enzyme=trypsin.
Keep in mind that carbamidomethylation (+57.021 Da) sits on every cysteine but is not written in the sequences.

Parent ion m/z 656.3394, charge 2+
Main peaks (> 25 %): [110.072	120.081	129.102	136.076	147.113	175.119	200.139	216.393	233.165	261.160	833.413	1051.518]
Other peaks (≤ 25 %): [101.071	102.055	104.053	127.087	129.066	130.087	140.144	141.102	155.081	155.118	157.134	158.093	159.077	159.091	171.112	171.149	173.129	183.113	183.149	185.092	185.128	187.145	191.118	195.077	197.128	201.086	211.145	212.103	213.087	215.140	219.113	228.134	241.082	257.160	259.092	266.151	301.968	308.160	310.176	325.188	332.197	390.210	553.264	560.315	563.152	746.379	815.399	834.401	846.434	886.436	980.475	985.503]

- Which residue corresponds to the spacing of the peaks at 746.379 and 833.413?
  The distance between the peaks is 87.034, which fits the residue mass of serine (S), 87.032.

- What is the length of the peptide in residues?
  It has 12 residues.

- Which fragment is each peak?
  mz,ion
175.119,y1 +R
560.315,y5
746.379,y7 +GE
833.413,y8 +S
980.475,y9 +F
1051.518,y10 +A
261.160,b2 +FI
332.197,b3 +A
158.093,y1-NH3
815.399,y8-H2O
233.165,a2
101.071,imm Q
102.055,imm E
120.081,imm F

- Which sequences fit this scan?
  FIAFSGEGQSLR 99%

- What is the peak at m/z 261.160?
  What appears at m/z 261.160 is b2, namely the first 2 residues (FI), charge 1+.